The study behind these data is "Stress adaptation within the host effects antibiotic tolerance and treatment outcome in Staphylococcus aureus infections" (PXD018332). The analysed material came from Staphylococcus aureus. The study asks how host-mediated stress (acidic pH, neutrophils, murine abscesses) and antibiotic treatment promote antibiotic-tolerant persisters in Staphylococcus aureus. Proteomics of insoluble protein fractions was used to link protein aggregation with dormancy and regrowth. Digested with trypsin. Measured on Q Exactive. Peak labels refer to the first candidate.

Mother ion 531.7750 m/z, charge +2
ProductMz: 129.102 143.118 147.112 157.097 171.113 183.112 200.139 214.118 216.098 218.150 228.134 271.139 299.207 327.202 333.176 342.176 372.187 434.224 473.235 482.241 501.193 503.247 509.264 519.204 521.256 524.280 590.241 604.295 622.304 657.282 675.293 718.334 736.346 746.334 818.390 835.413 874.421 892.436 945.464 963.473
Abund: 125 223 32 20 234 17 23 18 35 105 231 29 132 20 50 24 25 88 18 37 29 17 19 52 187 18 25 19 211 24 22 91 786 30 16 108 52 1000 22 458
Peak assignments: 147.112 = y1+ +K, 218.150 = y2+ +A, 333.176 = y3+ +D, 434.224 = y4+ +T, 521.256 = y5+ +S, 622.304 = y6+ +T, 736.346 = y7+ +N, 835.413 = y8+ +V, 892.436 = y9+ +G, 963.473 = y10+ +A, 482.241 = y10++, 171.113 = b2+ +VA, 228.134 = b3+ +G, 327.202 = b4+ +V, 129.102 = y1-H2O+, 503.247 = y5-H2O+, 604.295 = y6-H2O+, 718.334 = y7-H2O+, 818.390 = y8-NH3+, 874.421 = y9-H2O+, 945.464 = y10-H2O+, 473.235 = y10-H2O++, 524.280 = b6-H2O+, 143.118 = a2+, 200.139 = a3+, 299.207 = a4+, 157.097 = internal GV, 214.118 = internal VN, 216.098 = internal NT, 271.139 = internal GVN, 342.176 = internal AGVN, 372.187 = internal GVNT
Best hit: VAGVNTSTDAK (very strong)
Molecular formula: C43H75N13O18
Monoisotopic mass: 1061.5353 Da
Mass error: +0.1 ppm
Neutral mass: 1061.535 Da